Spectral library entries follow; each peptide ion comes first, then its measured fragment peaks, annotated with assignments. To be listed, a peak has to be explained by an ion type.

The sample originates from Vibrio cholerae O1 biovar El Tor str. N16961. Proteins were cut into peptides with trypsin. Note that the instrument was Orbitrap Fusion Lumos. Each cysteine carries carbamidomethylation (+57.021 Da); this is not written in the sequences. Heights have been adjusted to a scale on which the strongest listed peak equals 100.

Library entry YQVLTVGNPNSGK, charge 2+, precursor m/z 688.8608
1085.59 24 = y11
986.52 27 = y10
873.44 34 = y9
680.35 28 = prec-NH3²⁺
673.33 22 = y7
502.27 31 = y5
391.20 20 = b3
292.13 48 = b2
147.11 25 = y1
136.08 100 = immonium Y
130.09 18 = y1-NH3
129.10 65 = y1-H2O
Est. probability: 0.99

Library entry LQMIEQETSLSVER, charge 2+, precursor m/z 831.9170
1421.69 43 = y12
1290.66 32 = y11
1177.57 69 = y10
1048.52 32 = y9
1031.51 14 = y9-NH3
920.47 29 = y8
823.41 8 = prec-NH3²⁺
791.43 31 = y7
690.38 19 = y6
603.35 9 = y5
490.26 12 = y4
403.23 6 = y3
373.19 32 = b3
304.16 7 = y2
242.15 100 = b2
229.12 8 = internal-VE
225.12 15 = b2-NH3
201.12 11 = internal-SL
175.12 30 = y1
173.13 6 = internal-SL-CO
102.05 7 = immonium E
101.07 12 = immonium Q
Est. probability: 0.90

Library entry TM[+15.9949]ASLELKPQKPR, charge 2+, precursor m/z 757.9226
1108.69 21 = y9
995.60 32 = y8
866.55 41 = y7
753.47 41 = y6
725.92 100 = prec-CH4SO²⁺
649.29 10 = b6
633.88 19 = y11²⁺
625.38 100 = y5
320.13 19 = b3
249.09 18 = b2
175.12 27 = y1
101.07 7 = immonium Q
Est. probability: 0.99

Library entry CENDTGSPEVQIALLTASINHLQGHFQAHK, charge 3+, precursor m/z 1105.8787
1688.86 45 = y15
1587.82 31 = y14
1516.79 45 = y13
1348.72 18 = y25²⁺
1316.66 41 = y11
1276.70 55 = y23²⁺
1268.18 19 = y23-NH3²⁺
1202.63 33 = y10
1163.65 26 = y21²⁺
1065.55 35 = y9
1050.07 31 = y19²⁺
993.53 19 = y18²⁺
952.47 20 = y8
935.45 23 = y8-NH3
824.42 51 = y7
767.39 18 = y6
747.23 16 = b7-NH3
746.25 23 = b7-H2O
638.35 41 = internal-PEVQIA
630.33 27 = y5
567.31 39 = internal-PEVQI
519.15 49 = b4
502.13 15 = b4-NH3
483.27 14 = y4
454.23 66 = internal-PEVQ
404.12 50 = b3
331.12 20 = internal-NDT
326.17 30 = internal-PEV
313.19 15 = internal-QIA
290.08 100 = b2
284.17 30 = y2
266.16 22 = y2-H2O
262.09 92 = a2
242.15 18 = internal-QI
230.08 15 = internal-ND
228.13 23 = internal-VQ
227.10 58 = internal-PE
133.04 42 = a1
129.10 18 = y1-H2O
110.07 25 = immonium H
Est. probability: 0.99